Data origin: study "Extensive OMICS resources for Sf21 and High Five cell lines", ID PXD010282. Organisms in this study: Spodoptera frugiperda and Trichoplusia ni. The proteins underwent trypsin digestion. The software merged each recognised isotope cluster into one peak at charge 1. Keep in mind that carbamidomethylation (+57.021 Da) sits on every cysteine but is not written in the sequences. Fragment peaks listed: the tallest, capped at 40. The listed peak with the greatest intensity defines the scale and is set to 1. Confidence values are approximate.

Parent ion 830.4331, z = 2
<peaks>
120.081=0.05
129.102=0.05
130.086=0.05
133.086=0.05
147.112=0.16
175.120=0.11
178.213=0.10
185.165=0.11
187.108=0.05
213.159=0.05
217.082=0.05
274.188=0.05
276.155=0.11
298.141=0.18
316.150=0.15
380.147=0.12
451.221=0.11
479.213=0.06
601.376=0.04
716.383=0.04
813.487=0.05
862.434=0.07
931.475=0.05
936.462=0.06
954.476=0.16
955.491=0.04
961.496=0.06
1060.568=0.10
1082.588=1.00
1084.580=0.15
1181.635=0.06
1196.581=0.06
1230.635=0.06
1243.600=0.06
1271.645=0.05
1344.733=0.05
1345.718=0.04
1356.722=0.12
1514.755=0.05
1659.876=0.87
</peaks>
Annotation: no ion series assigned
Matches: unidentified
Observed mass: 1658.852 Da